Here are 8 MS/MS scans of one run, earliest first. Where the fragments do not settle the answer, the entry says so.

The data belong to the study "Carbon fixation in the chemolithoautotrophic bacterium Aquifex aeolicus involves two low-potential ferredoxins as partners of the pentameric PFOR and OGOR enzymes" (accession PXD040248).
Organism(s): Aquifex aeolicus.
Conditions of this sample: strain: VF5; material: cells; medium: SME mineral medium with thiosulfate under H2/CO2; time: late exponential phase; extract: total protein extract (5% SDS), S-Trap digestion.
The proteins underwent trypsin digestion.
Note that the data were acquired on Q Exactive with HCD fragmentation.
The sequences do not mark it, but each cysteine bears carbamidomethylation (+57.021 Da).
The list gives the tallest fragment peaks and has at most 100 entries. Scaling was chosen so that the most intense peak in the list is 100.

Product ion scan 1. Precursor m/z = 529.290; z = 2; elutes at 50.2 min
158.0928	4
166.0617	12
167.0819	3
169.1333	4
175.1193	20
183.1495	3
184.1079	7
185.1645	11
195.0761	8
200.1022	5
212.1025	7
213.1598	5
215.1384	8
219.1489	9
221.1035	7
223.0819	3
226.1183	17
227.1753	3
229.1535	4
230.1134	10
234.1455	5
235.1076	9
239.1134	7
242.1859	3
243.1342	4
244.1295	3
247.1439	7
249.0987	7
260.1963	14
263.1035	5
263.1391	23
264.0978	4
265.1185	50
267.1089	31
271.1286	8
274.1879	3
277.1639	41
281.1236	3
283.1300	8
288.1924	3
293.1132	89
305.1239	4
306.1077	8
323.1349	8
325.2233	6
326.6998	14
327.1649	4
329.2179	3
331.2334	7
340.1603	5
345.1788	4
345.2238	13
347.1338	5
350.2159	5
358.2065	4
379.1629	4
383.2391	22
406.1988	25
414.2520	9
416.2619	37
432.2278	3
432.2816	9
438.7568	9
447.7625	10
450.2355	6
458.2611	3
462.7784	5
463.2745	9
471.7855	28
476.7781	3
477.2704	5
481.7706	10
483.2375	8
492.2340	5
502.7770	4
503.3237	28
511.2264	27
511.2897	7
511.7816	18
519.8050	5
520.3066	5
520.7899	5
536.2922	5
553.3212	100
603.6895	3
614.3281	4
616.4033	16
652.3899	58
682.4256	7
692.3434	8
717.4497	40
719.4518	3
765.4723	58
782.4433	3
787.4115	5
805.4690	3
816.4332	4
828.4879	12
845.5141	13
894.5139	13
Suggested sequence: YELVHAAVR
Match probability: 90%
Could also be: none found
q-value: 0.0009
Organism: Aquifex aeolicus
Precursor neutral mass: 1056.565 Da
Explained peaks: 158.0928 y1-NH3, 175.1193 y1, 185.1645 int(LV-CO), 213.1598 int(LV), 215.1384 int(EL-CO), 243.1342 int(EL), 265.1185 a2, 274.1879 y2, 277.1639 y5^2, 293.1132 b2, 326.6998 y6^2, 345.2238 y3, 383.2391 y7^2, 406.1988 b3, 416.2619 y4, 438.7568 y8-H2O^2, 447.7625 y8^2, 536.2922 y5-NH3, 553.3212 y5, 652.3899 y6, 765.4723 y7, 894.5139 y8

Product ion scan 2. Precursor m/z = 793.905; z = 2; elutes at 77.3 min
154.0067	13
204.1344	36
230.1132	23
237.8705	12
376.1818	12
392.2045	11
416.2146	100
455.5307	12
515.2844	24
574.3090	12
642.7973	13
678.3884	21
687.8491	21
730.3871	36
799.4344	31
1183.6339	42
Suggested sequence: ATGSSPTSVGNLVPDGK
Match probability: 90%
Could also be: none found
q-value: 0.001
Organism: Aquifex aeolicus
Precursor neutral mass: 1585.795 Da
Explained peaks: 204.1344 y2, 230.1132 b3, 416.2146 y4, 515.2844 y5, 799.4344 y8, 1183.6339 y12

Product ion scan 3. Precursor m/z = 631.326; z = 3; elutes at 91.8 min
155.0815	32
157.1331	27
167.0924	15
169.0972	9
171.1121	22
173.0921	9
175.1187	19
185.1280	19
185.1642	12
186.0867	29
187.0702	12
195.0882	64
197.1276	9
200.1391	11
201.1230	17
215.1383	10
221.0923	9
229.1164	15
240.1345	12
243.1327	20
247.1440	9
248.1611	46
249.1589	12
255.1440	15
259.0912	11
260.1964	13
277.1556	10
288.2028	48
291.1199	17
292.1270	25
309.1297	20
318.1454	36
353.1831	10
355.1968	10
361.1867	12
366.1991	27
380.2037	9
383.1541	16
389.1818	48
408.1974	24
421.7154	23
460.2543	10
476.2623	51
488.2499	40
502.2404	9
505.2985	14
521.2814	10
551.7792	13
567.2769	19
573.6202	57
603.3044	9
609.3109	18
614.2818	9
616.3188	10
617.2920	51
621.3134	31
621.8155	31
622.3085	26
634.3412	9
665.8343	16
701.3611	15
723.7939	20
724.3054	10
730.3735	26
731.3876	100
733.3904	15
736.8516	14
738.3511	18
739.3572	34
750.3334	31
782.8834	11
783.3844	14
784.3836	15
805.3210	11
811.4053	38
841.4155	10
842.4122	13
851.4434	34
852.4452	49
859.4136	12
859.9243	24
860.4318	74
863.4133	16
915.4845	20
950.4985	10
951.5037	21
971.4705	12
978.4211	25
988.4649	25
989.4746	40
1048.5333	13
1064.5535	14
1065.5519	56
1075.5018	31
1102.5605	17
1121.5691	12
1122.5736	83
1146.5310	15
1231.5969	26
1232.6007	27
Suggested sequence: GIPGYAVELEEPEKETK isolated at M+3
Match probability: 99%
Could also be: none found
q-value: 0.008
Organism: Aquifex aeolicus
Precursor neutral mass: 1890.956 Da (M+3 peak)
Explained peaks: 171.1121 b2, 248.1611 y2, 292.1270 int(GYA), 318.1454 int(PGY), 355.1968 int(PEK), 366.1991 y6^2, 389.1818 int(PGYA), 421.7154 y7-H2O^2, 460.2543 a5, 488.2499 b5, 505.2985 y4, 551.7792 y9^2, 573.6202 y15^3, 616.3188 y5-H2O, 617.2920 int(PGYAVE), 634.3412 y5, 665.8343 y11^2, 701.3611 y12^2, 731.3876 y6, 782.8834 y13^2, 783.3844 y13^2 isotope, 811.4053 y14^2, 842.4122 y7-H2O, 859.9243 y15^2, 860.4318 y7, 863.4133 b16-NH3^2, 971.4705 y8-H2O, 989.4746 y8, 1102.5605 y9, 1231.5969 y10, 1232.6007 y10 isotope

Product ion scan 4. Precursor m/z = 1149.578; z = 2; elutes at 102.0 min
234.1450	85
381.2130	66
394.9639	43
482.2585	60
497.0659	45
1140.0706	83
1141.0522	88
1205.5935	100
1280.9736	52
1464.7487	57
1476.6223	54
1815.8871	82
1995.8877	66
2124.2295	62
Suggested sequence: LESFEEVSQRPQNTVATFSK isolated at M+1
Match probability: 60%
Could also be: none found
Precursor neutral mass: 2297.141 Da (M+1 peak)
Explained peaks: 234.1450 y2, 381.2130 y3, 482.2585 y4, 1140.0706 prec-H2O^2, 1815.8871 b16

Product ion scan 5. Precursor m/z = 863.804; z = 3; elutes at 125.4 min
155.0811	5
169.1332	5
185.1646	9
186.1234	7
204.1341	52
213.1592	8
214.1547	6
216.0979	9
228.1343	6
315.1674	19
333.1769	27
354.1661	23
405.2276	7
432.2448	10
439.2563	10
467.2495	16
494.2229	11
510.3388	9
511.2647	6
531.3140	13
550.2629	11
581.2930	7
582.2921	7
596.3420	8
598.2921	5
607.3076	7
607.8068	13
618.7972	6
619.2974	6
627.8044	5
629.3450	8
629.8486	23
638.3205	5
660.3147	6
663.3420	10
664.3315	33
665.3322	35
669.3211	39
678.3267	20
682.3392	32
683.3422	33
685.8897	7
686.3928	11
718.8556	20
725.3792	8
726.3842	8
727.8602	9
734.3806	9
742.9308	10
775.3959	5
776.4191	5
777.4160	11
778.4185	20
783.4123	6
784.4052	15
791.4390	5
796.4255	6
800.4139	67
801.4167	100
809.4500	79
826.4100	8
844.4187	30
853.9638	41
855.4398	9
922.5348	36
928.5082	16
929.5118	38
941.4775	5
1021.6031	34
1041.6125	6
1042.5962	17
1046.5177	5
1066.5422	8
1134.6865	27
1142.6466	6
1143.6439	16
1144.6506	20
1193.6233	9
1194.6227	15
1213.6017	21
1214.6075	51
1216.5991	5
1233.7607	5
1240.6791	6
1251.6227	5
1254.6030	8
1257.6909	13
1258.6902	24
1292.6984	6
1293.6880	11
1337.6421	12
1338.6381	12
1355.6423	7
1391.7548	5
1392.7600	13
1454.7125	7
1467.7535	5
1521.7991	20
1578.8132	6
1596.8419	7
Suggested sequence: YLIHSETPPSETVLVLPSDHLIK isolated at M+1
Match probability: 90%
Could also be: none found
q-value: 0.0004
Organism: Aquifex aeolicus
Precursor neutral mass: 2588.390 Da (M+1 peak)
Explained peaks: 405.2276 y7^2, 510.3388 y4, 550.2629 int(PSDHL), 618.7972 b11-H2O^2, 619.2974 b11-H2O^2 isotope, 627.8044 b11^2, 663.3420 int(PSDHLI), 669.3211 b12-H2O^2, 678.3267 b12^2, 718.8556 b13-H2O^2, 727.8602 b13^2, 775.3959 b14-H2O^2, 784.4052 b14^2, 791.4390 y7-H2O, 809.4500 y7, 826.4100 b7-H2O, 844.4187 b7, 922.5348 y8, 941.4775 b8, 1021.6031 y9, 1134.6865 y10, 1233.7607 y11, 1254.6030 b11, 1337.6421 b12-H2O, 1338.6381 b12-H2O isotope, 1355.6423 b12, 1454.7125 b13

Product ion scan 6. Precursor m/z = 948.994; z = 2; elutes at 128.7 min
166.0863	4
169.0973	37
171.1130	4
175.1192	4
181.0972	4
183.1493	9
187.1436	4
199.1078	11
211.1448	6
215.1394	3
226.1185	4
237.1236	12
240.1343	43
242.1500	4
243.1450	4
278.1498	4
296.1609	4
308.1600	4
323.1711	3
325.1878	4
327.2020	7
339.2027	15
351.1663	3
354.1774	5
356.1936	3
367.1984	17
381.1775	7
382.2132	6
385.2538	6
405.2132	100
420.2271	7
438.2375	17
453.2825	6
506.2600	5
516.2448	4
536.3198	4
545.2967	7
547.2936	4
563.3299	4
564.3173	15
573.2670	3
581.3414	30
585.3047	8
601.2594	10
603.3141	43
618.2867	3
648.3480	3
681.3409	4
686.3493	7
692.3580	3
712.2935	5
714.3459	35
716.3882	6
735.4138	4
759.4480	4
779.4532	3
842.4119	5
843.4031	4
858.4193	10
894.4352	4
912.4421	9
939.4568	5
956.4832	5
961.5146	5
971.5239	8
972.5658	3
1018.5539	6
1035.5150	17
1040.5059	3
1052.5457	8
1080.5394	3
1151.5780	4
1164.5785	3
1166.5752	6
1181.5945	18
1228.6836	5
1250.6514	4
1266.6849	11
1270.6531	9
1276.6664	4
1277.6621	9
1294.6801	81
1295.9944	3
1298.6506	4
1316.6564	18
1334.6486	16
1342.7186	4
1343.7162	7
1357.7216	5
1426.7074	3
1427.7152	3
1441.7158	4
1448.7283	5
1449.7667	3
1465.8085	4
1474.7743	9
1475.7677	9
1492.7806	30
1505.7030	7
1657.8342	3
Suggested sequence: KNPIQPGPEGYIPTPAAF
Match probability: 99%
Could also be: none found
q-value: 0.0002
Organism: Aquifex aeolicus
Precursor neutral mass: 1895.973 Da
Explained peaks: 166.0863 y1, 169.0973 int(PA), 171.1130 int(PT-CO), 181.0972 int(PT-H2O), 183.1493 int(PI-CO), 199.1078 int(PT), 211.1448 int(PI), 226.1185 b2-NH3, 237.1236 y2, 240.1343 int(PAA), 242.1500 int(IQ), 243.1450 b2, 278.1498 int(PTP-H2O), 296.1609 int(PTP), 308.1600 y3, 323.1711 b3-NH3, 325.1878 int(NPI), 339.2027 int(PIQ), 367.1984 int(PTPA), 381.1775 int(PGPE), 405.2132 y4, 438.2375 int(PTPAA), 453.2825 b4, 506.2600 y5, 563.3299 b5-H2O, 564.3173 b5-NH3, 581.3414 b5, 585.3047 y6-H2O, 601.2594 int(PGPEGY), 603.3141 y6, 735.4138 b7, 961.5146 b9, 1164.5785 b11-NH3, 1181.5945 b11, 1266.6849 a12, 1276.6664 b12-H2O, 1277.6621 b12-NH3, 1294.6801 b12, 1298.6506 y13-H2O, 1316.6564 y13, 1426.7074 y14-H2O, 1427.7152 y14-H2O isotope, 1474.7743 b14-H2O, 1475.7677 b14-H2O isotope, 1492.7806 b14

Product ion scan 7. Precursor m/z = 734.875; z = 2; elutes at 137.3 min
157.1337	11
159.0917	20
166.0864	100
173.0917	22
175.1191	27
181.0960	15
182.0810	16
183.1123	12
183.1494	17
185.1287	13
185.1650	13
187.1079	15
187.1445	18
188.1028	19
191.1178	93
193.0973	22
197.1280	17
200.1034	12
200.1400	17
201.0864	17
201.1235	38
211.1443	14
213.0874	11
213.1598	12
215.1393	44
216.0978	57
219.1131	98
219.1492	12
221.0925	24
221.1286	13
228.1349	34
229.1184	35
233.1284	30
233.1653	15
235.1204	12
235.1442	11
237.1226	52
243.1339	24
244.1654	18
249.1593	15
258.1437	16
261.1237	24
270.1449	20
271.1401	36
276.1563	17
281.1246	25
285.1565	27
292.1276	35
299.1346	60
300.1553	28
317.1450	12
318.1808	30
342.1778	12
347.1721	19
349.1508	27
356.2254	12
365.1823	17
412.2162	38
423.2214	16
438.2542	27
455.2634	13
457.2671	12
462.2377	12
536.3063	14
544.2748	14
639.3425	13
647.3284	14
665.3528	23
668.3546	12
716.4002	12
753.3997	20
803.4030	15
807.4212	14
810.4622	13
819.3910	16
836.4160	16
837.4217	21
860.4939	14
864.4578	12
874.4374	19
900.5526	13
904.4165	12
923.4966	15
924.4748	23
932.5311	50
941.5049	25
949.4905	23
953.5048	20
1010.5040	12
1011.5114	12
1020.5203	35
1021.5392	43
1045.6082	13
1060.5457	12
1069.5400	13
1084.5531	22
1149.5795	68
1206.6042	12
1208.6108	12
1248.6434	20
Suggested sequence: NTTIGGINLGYQAF
Match probability: 99%
Could also be: none found
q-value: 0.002
Organism: Aquifex aeolicus
Precursor neutral mass: 1467.735 Da
Explained peaks: 166.0864 y1, 188.1028 a2, 216.0978 b2, 219.1131 y2-H2O, 228.1349 int(IGG), 237.1226 y2, 285.1565 int(GIN), 299.1346 b3-H2O, 317.1450 b3, 342.1778 int(GGIN), 347.1721 y3-H2O, 349.1508 int(GYQ), 365.1823 y3, 412.2162 b4-H2O, 462.2377 int(LGYQ), 544.2748 b6, 639.3425 b7-H2O, 923.4966 b10-H2O, 924.4748 b10-NH3, 941.5049 b10

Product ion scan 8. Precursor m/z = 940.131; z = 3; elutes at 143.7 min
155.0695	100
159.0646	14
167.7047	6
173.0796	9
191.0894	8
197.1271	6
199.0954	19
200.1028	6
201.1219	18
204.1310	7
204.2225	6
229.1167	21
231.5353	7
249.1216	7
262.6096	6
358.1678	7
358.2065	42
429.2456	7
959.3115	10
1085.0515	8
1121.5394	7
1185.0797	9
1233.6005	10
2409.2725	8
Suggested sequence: VEETFNYMGVVLHELYFGM[Oxidation]LAPGGK isolated at M+1
Match probability: 35%
Could also be: VEETFNYM[Oxidation]GVVLHELYFGMLAPGGK isolated at M+1 - 25%
The fragments leave the site open.
Precursor neutral mass: 2817.371 Da (M+1 peak)
Explained peaks (top candidate): 201.1219 a2, 204.1310 y2, 229.1167 b2, 358.1678 b3, 358.2065 y4, 429.2456 y5